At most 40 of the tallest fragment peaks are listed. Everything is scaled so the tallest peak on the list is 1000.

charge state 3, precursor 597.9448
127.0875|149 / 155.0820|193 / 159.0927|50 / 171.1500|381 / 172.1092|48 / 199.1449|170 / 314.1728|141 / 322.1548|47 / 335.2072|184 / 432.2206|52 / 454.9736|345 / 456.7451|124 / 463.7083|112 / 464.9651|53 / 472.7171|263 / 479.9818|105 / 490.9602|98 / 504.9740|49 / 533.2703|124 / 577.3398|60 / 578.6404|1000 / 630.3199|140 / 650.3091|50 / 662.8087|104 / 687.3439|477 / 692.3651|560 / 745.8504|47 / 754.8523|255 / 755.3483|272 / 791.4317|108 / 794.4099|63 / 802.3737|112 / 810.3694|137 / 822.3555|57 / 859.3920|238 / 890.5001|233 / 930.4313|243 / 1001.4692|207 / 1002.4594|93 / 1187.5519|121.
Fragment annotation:
mz,ion
432.2206,y3 +QER
533.2703,y4 +T
630.3199,y5 +P
687.3439,y6 +G
802.3737,y7 +D
859.3920,y8 +G
930.4313,y9 +A
1001.4692,y10 +A
1187.5519,y11 +W
662.8087,y12^2 +H
754.8523,y14^2 +PS
155.0820,b2 +GP
745.8504,y14-18^2
810.3694,y15-17^2
127.0875,a2
322.1548,int(PSH)
650.3091,int(PSHWAA)
159.0927,imm. W
755.3483,y14^2+i
Assignment: GPQPSHWAAGDGPTQER isolated at M+1
Conf.: 80%
Lower-ranked matches: GPQ[Deamidated]PSHWAAGDGPTQER (10%)
Either deamidation, or the instrument picked a heavier isotope.
From protein: Baculoviral IAP repeat-containing protein 7 (BIRC7, Q96CA5)
Neutral mass: 1790.813 Da (M+1 peak)

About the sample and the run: Origin (species): Homo sapiens. Protease: trypsin. Fragmentation method: HCD.